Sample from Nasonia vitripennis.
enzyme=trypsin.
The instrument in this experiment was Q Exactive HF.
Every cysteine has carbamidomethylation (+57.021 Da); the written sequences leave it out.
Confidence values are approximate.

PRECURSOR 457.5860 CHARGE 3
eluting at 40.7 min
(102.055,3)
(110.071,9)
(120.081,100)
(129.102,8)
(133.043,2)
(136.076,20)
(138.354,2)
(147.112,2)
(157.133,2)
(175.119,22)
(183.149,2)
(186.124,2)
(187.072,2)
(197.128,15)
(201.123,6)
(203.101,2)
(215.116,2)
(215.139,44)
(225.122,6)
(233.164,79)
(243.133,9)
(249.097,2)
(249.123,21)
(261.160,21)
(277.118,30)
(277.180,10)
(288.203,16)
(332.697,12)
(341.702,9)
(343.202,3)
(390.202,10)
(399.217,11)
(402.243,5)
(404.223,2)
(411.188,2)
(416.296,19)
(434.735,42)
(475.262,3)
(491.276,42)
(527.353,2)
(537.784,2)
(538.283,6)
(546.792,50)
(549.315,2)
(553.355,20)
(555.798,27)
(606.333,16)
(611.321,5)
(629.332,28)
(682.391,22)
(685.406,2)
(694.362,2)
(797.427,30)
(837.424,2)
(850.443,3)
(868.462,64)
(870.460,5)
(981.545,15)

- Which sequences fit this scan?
  LFEIADEHKLR
How sure: very high

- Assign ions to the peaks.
    175.12 y1
  288.20 y2
  416.30 y3
  553.36 y4
  277.18 y4 2+
  341.70 y5 2+
  797.43 y6
  399.22 y6 2+
  868.46 y7
  434.74 y7 2+
  981.55 y8
  491.28 y8 2+
  555.80 y9 2+
  629.33 y10 2+
  261.16 b2
  390.20 b3
  332.70 y5-H2O 2+
  546.79 y9-H2O 2+
  233.16 a2
  187.07 int AD
  215.14 int EI-CO
  225.12 int EI-H2O
  243.13 int EI
  249.12 int FE-CO
  277.12 int FE
  102.06 imm. E
  110.07 imm. H
  120.08 imm. F

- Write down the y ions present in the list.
  y1, y2, y3, y4, y5, y6, y7, y8, y9 and y10.

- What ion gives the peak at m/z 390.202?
  The ion b3 gives the peak at m/z 390.202; it corresponds to the first 3 residues (LFE), charge 1+.

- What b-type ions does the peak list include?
  b2 and b3.